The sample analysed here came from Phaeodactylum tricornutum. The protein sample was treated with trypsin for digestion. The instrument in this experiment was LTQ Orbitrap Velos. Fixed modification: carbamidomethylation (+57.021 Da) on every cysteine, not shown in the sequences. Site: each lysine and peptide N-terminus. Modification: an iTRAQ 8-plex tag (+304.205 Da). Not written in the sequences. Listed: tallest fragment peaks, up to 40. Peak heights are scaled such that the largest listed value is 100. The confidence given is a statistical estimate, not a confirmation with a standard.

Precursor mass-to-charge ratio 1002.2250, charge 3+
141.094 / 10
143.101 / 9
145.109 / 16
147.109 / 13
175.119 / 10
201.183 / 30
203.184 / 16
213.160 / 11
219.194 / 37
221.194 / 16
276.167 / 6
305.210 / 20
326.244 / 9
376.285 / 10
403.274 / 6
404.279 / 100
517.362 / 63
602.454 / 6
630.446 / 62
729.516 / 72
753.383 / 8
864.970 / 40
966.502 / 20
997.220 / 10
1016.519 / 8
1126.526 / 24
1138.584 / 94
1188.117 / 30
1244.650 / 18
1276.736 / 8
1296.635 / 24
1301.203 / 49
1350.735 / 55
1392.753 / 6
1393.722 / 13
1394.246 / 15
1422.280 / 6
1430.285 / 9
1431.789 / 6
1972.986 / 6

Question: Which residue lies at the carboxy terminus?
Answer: Arginine (R).

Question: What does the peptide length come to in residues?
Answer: A total of 22 residues.

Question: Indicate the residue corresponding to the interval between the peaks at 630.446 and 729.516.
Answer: Gap: 99.070 | Match: valine (V) | Residue mass: 99.068

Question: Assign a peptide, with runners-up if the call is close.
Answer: VLIVPFTSDKGLCGGVNSYITR (firm, 99%)

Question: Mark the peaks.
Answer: 175.119 [y1] | 276.167 [y2] | 753.383 [y6] | 966.502 [y9] | 1126.526 [y10] | 1296.635 [y12] | 864.970 [y13++] | 1016.519 [y16++] | 1138.584 [y18++] | 1188.117 [y19++] | 1244.650 [y20++] | 1301.203 [y21++] | 404.279 [b1] | 517.362 [b2] | 630.446 [b3] | 729.516 [b4] | 1276.736 [b9] | 376.285 [a1] | 602.454 [a3] | 213.160 [int(IV)] | 326.244 [int(LIV)] | 305.210 [cleaved tag]

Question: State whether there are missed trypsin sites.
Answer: Cleavage was missed after K10, for a total of 1.